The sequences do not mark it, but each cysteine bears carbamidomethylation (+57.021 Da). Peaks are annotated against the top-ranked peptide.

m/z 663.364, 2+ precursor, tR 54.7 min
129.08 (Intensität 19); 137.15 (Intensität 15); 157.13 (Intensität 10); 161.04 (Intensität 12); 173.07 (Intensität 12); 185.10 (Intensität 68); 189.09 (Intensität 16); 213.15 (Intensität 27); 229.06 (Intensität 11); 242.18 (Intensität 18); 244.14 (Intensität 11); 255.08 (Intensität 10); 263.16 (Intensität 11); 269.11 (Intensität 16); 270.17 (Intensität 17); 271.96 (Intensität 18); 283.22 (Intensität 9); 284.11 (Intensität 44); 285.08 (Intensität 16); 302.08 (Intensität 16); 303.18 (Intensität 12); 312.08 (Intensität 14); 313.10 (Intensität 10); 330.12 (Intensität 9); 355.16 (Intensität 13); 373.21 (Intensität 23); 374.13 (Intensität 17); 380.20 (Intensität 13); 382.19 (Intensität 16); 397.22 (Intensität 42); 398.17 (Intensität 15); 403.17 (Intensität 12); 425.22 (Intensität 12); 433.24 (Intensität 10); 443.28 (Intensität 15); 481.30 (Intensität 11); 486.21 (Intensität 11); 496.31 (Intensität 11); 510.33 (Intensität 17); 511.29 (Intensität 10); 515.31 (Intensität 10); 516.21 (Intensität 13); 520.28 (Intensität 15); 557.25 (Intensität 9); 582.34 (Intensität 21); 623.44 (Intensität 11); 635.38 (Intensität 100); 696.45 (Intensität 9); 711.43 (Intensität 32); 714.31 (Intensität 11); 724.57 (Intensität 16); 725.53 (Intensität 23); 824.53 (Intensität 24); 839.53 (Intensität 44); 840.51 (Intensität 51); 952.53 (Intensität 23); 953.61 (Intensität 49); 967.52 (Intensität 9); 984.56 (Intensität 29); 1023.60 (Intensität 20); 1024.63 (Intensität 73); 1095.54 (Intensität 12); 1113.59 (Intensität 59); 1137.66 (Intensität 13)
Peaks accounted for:
- y(1)-H2O+, 137.15
- a(2)+, 185.10
- b(2)+, 213.15
- y(2)+, 269.11
- y(3)+, 382.19
- y(4)+, 481.30
- y(5)+, 582.34
- y(6)+, 711.43
- y(7)+, 824.53
- y(8)-NH3+, 967.52
- y(8)+, 984.56
- y(9)-H2O+, 1095.54
- y(9)+, 1113.59
Top candidate: LVECLETVLNK(+8)
Confidence in the match: confident
Formula: C51[13C]6H100N12[15N]2O19S; Calculated monoisotopic mass: 1324.7152 Da; Backbone bonds with an ion: 8 of 10; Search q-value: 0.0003; Taxon: Homo sapiens

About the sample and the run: Taxonomy: Homo sapiens. Recorded for this sample: strain: HEK293 Flp-In T-REx; material: whole cell lysate; medium: SILAC DMEM high glucose with 10% dialyzed FBS; time: 72 h after siRNA transfection; silac mix: TRABD siRNA versus non-targeting siRNA. Protease: trypsin. Precursors were fragmented using HCD; instrument: Orbitrap Ascend. Low-resolution MS/MS; allow 0.5 m/z on fragment masses.